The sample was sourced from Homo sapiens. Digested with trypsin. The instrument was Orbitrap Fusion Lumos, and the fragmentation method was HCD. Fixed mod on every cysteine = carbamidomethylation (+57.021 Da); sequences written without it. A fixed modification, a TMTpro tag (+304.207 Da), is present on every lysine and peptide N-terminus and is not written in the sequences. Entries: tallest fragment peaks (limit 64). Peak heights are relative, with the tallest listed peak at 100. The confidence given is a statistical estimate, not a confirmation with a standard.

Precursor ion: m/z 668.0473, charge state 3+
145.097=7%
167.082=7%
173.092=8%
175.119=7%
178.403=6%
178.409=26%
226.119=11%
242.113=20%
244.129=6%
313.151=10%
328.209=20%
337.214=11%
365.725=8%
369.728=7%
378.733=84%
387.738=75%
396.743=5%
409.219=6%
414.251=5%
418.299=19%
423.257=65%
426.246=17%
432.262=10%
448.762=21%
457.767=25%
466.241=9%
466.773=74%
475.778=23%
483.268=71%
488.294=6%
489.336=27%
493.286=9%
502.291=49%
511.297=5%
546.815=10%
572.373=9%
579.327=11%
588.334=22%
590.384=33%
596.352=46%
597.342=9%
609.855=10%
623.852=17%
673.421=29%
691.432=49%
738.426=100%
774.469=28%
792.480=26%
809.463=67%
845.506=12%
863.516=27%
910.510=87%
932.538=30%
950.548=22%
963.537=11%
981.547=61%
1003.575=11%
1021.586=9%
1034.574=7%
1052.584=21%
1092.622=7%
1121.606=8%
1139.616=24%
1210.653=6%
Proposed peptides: {"IATTTASAATAAAIGAT[Dehydrated]PR": "very likely"}
Mods: dehydration on T17 | Calculated monoisotopic mass: 2001.1179 Da | Error: +1.1 ppm | Bond coverage: 15 of 18 | Protein match: Nuclear mitotic apparatus protein 1 (NUMA1, Q14980) | Location: 2090-2108 | Species: Homo sapiens | Measured neutral mass: 2001.120 Da | Order not shown by the fragments: A16-P18
Peak assignments:
738.426 y8+
910.510 y10+
483.268 y5+
809.463 y9+
981.547 y11+
691.432 b4+
596.352 y6+
590.384 b3+
932.538 b7-H2O+
673.421 b4-H2O+
774.469 b5-H2O+
489.336 b2+
863.516 b6+
792.480 b5+
1139.616 y13+
950.548 b7+
1052.584 y12+
418.299 b1+
426.246 y4+
845.506 b6-H2O+
1003.575 b8-H2O+
963.537 y11-H2O+
226.119 internal-AAT-H2O
579.327 y6-NH3+
466.241 y5-NH3+
1021.586 b8+
572.373 b3-H2O+
1121.606 y13-H2O+
173.092 internal-AT
1092.622 b9+
145.097 internal-AT-CO
175.119 y1+
1034.574 y12-H2O+
244.129 internal-AAT
1210.653 y14+
409.219 y4-NH3+